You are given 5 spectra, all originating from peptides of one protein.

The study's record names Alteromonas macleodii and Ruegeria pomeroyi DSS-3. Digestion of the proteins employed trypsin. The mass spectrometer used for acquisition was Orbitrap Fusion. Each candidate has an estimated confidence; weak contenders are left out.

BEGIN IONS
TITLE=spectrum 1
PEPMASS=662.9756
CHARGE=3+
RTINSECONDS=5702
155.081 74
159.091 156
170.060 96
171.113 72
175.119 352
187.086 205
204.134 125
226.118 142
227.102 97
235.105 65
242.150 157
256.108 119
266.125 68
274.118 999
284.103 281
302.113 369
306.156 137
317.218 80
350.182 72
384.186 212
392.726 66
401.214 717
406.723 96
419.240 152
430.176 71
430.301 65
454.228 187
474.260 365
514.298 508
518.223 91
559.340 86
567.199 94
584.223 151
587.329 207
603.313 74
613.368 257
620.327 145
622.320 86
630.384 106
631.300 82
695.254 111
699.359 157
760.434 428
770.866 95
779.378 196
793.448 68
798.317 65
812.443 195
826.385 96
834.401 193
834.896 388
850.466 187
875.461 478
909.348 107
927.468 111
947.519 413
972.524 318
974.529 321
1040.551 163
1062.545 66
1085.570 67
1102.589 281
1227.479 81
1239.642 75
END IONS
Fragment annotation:
imm W	159.091
y1	175.119
internal PE	227.102
internal HQ	266.125
a2	274.118
b2-H2O	284.103
b2	302.113
y3-NH3	384.186
y3	401.214
b3	430.176
y4	514.298
y5	613.368
y10^2+	620.327
y12^2+	699.359
y6	760.434
y13-NH3^2+	770.866
y13^2+	779.378
y14-H2O^2+	834.401
y14-NH3^2+	834.896
y7	875.461
y8	974.529
y9-NH3	1085.570
y9	1102.589
b10	1227.479
y10	1239.642
Top candidate: DWQC[+57.0215]GTHQVDFVLPER
Probability: 99%
Could also be: none
Apparently also in the isolation window: IPAHPAPQLDPGYAELLGK, 3+, precursor 663.02. Ions: y2 204.134, y3 317.218, b4 419.240, y4 430.301, y5 559.340, b6 587.329, y6 630.384, y7 793.448, b8 812.443, y8 850.466, y9 947.519, b10 1040.551, y10 1062.545

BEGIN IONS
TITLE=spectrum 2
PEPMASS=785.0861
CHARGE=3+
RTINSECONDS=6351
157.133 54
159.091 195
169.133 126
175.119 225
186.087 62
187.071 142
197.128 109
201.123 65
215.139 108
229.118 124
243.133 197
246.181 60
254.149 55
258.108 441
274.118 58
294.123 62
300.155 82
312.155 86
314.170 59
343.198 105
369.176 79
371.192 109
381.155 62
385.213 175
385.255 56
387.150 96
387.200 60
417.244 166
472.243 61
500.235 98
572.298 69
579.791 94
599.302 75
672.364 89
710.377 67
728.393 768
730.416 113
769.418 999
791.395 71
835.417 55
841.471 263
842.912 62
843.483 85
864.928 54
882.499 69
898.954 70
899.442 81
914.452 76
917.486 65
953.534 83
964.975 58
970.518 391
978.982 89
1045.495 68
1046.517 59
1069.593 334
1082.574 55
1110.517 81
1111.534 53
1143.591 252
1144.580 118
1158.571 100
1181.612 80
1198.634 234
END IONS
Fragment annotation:
y1	175.119
b2	186.087
internal IEA	314.170
y7^2+	385.213
y3	385.255
b10^2+	579.791
y6	672.364
internal PYKVEL	730.416
y7	769.418
y8	882.499
y9	953.534
b9	1045.495
y10	1082.574
b10	1158.571
Top candidate: ANNEPYKVELIEAIPGTEPIR
Probability: 99%
Could also be: none
Apparently also in the isolation window: AGEIEVEIPVDLER, 2+, precursor 784.91. Ions: b3 258.108, b4 371.192, y3 417.244, b5 500.235, b6 599.302, y6 728.393, y7 841.471, y8 970.518, y10 1198.634

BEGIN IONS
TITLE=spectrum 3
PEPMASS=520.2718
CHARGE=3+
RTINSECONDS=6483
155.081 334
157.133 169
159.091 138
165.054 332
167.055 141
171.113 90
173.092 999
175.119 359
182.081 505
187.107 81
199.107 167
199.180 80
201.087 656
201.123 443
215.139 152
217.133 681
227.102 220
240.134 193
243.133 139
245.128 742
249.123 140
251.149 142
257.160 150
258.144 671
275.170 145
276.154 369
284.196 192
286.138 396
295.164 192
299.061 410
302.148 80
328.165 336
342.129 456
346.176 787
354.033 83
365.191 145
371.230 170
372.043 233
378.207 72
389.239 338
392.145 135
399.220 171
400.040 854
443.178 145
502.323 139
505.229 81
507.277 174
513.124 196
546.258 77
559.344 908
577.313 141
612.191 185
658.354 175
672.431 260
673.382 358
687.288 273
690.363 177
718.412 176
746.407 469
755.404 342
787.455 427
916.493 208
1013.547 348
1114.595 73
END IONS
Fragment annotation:
a2	173.092
b2	201.087
y2-H2O	258.144
y2	276.154
internal LGL	284.196
internal DLG	286.138
internal PFT-H2O	328.165
internal PED	342.129
internal PFT	346.176
y3-H2O	371.230
y3	389.239
internal DLGL	399.220
internal TPED	443.178
y4	502.323
y9^2+	507.277
b5	546.258
y5	559.344
y6	672.431
y7	787.455
y8	916.493
y9	1013.547
y10	1114.595
Top candidate: AEPFTPEDLGLIEK
Probability: 99%
Could also be: none

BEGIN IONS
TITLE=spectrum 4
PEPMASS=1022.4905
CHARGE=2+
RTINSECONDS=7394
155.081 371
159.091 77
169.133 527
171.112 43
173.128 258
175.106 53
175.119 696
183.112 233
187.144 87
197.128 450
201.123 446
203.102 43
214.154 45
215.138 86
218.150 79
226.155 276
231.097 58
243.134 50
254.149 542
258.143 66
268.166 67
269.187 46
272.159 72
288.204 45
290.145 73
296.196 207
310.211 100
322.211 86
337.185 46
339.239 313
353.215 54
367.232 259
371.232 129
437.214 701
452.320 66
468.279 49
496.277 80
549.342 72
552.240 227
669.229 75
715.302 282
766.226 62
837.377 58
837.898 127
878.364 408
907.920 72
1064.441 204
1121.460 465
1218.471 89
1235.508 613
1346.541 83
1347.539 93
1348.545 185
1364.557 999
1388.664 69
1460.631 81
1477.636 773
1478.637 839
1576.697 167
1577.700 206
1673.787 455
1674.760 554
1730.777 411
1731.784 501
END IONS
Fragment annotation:
internal GP	155.081
imm W	159.091
internal PV-CO	169.133
internal IG	171.112
a2	173.128
y1	175.119
b2-H2O	183.112
internal TI-CO	187.144
internal PV	197.128
b2	201.123
internal TI	215.138
internal IE	243.134
internal GPV	254.149
internal IGP	268.166
internal TIG	272.159
y2	290.145
b3-H2O	296.196
internal PVI	310.211
b4-H2O	353.215
internal IGPV	367.232
b4	371.232
y3	437.214
b5	468.279
b6-H2O	549.342
y4	552.240
y5	715.302
y13^2+	837.377
y6	878.364
y7	1064.441
y8	1121.460
y9-NH3	1218.471
y9	1235.508
y10-H2O	1346.541
y10-NH3	1347.539
y10	1364.557
y11	1477.636
y11 isotope	1478.637
y12	1576.697
y12 isotope	1577.700
y14	1730.777
y14 isotope	1731.784
Top candidate: VTIGPVIENGWYYDFDR
Probability: 99%
Could also be: none

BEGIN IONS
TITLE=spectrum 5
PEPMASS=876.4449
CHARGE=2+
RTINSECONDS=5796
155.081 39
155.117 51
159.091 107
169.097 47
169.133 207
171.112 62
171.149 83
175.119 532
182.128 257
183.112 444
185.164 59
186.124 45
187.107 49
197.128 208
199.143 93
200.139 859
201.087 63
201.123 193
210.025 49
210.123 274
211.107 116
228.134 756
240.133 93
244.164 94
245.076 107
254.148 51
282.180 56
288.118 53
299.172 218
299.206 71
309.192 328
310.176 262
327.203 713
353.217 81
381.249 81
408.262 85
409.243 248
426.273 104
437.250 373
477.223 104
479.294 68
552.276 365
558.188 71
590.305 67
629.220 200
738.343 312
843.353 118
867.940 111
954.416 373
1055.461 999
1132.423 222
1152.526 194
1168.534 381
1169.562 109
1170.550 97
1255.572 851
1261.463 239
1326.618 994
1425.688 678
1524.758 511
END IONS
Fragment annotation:
internal VA	171.112
internal VV-CO	171.149
y1	175.119
internal SI-H2O	183.112
internal VV	199.143
a2	200.139
internal EA	201.087
internal SI	201.123
b2-H2O	210.123
b2-NH3	211.107
b2	228.134
internal SEA	288.118
a3	299.206
b3-H2O	309.192
b3-NH3	310.176
b3	327.203
b4-H2O	408.262
b4-NH3	409.243
b4	426.273
y3	437.250
b5-H2O	479.294
y4	552.276
y6	738.343
p-NH3^2+	867.940
y8	954.416
y9	1055.461
y10	1168.534
y11	1255.572
y12	1326.618
y13	1425.688
y14	1524.758
Top candidate: QVVVASITSEADDYVR
Probability: 99%
Could also be: none

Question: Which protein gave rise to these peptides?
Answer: Threonine--tRNA ligase (thrS, Q5LTX8, Ruegeria pomeroyi).

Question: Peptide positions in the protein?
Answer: VTIGPVIENGWYYDFDR (95-111), AEPFTPEDLGLIEK (112-125), ANNEPYKVELIEAIPGTEPIR (153-173), DWQCGTHQVDFVLPER (487-502), QVVVASITSEADDYVR (551-566).

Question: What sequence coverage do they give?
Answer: Covered residues: 84/648 (13%).